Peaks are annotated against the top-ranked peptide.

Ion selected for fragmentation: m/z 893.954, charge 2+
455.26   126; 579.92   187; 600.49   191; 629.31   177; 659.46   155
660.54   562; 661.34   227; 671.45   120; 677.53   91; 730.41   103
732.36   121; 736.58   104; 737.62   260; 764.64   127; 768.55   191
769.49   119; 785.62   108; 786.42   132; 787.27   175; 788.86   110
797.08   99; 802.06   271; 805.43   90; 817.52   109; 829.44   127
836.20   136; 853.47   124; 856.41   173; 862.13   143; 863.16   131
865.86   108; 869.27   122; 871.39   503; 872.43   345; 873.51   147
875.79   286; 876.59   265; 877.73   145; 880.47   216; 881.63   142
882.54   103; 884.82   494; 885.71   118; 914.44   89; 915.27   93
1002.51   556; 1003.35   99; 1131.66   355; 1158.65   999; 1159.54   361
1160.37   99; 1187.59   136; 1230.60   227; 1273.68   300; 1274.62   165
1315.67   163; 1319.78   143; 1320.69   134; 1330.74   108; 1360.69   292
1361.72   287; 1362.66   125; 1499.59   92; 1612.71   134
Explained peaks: y(6) 600.49 | y(7) +A 671.45 | y(8) +N 785.62 | y(9) +E 914.44 | y(11) +PM(ox) 1158.65 | y(11) 2+ 579.92 | y(12) +D 1273.68 | y(13) +S 1360.69 | y(14) 2+ +L 737.62 | y(15) 2+ +E 802.06 | b(6) 629.31 | b(9) +PM(ox)E 1002.51 | b(11) +NA 1187.59 | b(13) +GA 1315.67 | b(16) +ALI 1612.71 | p-H2O 2+ 884.82 | b(9) 13C 1003.35 | y(11) 13C 1159.54 | y(12) 13C 1274.62 | y(13) 13C 1361.72
Sequence: AIELSDPM(ox)ENAGAALIR [99%]
Modified residues: oxidation on M8 | Elemental formula: C75H127N21O27S | Monoisotopic mass: 1785.8931 Da | Share of listed intensity explained: 42% | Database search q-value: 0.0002 | Source protein: Uncharacterized protein (KP509_01G061000, A0A8T2VDJ4) | Residues: 120-136 | Protein's organism: Ceratopteris richardii | Observed mass: 1785.893 Da | Stretches of unproven order: A1-I2, P7-M8, G12-A13, A14-I16

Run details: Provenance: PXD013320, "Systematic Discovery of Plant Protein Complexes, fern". Sample species: Ceratopteris richardii. Conditions of this sample: run type: fraction series; material: frond extract; extract: native extract, size exclusion chromatography. Digest: trypsin. Note that the instrument was Orbitrap Fusion. Fragment masses are of low resolution, good to about 0.5 m/z.